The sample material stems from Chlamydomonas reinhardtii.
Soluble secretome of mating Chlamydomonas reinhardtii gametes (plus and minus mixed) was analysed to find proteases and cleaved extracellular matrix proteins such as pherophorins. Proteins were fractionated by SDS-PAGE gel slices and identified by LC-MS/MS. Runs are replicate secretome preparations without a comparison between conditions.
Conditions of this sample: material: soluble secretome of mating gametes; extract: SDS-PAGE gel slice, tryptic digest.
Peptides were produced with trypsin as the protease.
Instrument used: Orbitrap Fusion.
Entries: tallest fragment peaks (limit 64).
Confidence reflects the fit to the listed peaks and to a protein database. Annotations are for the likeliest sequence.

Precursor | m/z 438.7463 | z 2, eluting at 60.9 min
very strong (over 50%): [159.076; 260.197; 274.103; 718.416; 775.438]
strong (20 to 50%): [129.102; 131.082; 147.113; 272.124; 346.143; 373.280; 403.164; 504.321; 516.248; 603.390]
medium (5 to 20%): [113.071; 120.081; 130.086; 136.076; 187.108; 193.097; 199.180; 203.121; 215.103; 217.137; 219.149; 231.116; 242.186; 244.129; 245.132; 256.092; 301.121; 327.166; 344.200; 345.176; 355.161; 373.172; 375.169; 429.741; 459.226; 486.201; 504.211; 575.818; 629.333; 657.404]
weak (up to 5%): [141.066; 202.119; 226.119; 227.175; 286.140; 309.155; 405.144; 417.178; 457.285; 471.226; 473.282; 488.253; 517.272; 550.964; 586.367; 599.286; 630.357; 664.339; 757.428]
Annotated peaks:
| m/z | ion |
|---|---|
| 147.113 | y1 +K |
| 260.197 | y2 +L |
| 373.280 | y3 +I |
| 504.321 | y4 +M |
| 603.390 | y5 +V |
| 718.416 | y6 +D |
| 775.438 | y7 +G |
| 159.076 | b2 +TG |
| 274.103 | b3 +D |
| 373.172 | b4 +V |
| 504.211 | b5 +M |
| 129.102 | y1-H2O |
| 130.086 | y1-NH3 |
| 242.186 | y2-H2O |
| 586.367 | y5-NH3 |
| 757.428 | y7-H2O |
| 141.066 | b2-H2O |
| 256.092 | b3-H2O |
| 355.161 | b4-H2O |
| 486.201 | b5-H2O |
| 599.286 | b6-H2O |
| 131.082 | a2 |
| 345.176 | a4 |
| 429.741 | precursor-H2O++ |
| 187.108 | int DV-CO |
| 199.180 | int IL-CO |
| 203.121 | int VM-CO |
| 215.103 | int DV |
| 217.137 | int MI-CO |
| 227.175 | int IL |
| 231.116 | int VM |
| 245.132 | int MI |
| 272.124 | int GDV |
| 344.200 | int VMI |
| 346.143 | int DVM |
| 403.164 | int GDVM |
| 457.285 | int VMIL |
| 459.226 | int DVMI |
Suggested sequence: TGDVMILK
Estimated confidence: confident
Other contenders: none
Elemental formula: C38H69N9O12S
Monoisotopic mass: 875.4786 Da
Mass error: -0.7 ppm
Matched intensity: 83%
Bond coverage: 7 of 7
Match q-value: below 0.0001
Measured neutral mass: 875.478 Da
Order not fixed by the main ion series: none